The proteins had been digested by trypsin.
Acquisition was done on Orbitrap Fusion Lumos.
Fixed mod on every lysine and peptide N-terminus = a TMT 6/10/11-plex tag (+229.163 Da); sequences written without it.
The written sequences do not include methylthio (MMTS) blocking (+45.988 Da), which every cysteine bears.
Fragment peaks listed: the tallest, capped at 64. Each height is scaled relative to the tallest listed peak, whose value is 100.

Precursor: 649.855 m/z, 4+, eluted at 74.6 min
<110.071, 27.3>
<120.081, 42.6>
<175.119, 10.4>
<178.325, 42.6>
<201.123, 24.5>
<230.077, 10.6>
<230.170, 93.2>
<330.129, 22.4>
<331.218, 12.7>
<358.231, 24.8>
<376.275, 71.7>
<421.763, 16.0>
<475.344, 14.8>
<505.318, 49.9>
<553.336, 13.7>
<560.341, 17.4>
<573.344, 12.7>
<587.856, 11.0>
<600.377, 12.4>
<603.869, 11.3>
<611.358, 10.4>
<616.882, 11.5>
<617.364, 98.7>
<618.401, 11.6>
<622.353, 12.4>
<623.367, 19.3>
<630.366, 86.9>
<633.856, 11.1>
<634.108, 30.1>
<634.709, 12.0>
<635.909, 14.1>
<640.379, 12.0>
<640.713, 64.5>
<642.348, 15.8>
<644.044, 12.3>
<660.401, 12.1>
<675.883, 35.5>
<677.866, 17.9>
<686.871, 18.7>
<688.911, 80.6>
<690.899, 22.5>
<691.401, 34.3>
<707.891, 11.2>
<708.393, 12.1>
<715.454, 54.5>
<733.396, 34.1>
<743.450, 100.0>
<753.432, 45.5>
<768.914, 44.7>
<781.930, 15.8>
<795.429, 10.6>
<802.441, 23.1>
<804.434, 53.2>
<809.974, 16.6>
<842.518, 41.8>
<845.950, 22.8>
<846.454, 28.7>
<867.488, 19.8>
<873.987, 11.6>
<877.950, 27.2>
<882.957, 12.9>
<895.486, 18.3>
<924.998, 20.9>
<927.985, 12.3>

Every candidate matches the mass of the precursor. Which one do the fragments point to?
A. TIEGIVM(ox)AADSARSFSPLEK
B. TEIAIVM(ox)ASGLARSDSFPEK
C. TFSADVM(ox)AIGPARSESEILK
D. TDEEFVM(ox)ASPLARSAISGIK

Answer: A
Series b and y, matched ions: 15 for A, 4 for B, 4 for C and 2 for D.

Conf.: very strong
Fragment annotation:
y1	376.28
y2	505.32
y3	618.40
y4	715.45
y4(2+)	358.23
y10(2+)	675.88
y11(2+)	733.40
y12(2+)	768.91
y13(2+)	804.43
y14(2+)	877.95
b1	331.22
b3	573.34
b4	630.37
b5	743.45
b6	842.52
y13-18(2+)	795.43
y14-64(2+)	845.95
precursor-64(4+)	633.86
immonium F	120.08
intact tag	230.17
precursor-64(4+) isotope	634.11
y14-64(2+) isotope	846.45